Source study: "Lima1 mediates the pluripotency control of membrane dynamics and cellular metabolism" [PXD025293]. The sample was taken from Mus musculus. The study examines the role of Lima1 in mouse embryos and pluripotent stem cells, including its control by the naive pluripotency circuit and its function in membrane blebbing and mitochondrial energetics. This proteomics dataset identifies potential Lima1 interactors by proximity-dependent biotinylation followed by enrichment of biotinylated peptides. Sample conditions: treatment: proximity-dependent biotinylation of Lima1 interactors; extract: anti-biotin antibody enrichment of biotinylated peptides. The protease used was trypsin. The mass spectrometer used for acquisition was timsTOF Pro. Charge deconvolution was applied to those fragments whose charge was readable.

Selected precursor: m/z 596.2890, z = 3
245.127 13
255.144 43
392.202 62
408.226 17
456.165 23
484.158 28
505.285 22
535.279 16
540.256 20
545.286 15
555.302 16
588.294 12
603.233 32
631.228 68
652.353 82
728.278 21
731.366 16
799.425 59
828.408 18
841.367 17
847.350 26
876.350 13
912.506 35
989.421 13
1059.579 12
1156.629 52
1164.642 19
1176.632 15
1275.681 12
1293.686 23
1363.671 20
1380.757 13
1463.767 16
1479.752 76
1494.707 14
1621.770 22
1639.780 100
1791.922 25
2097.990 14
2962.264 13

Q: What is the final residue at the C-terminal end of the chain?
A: That is valine (V).

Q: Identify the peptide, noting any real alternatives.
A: FC(+57.02)ADHPFLFFIHHV, probability 0.99

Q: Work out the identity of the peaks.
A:
245.127  int. PF
255.144  y2
392.202  y3
408.226  int. FLF
484.158  int. C(+57.02)ADH
505.285  y4
535.279  int. FIHH
545.286  int. FFIH
603.233  a5
631.228  b5
652.353  y5
728.278  b6
731.366  y12-18(2+)
799.425  y6
912.506  y7
1059.579  y8
1156.629  y9
1293.686  y10
1479.752  y12
1621.770  y13-18
1639.780  y13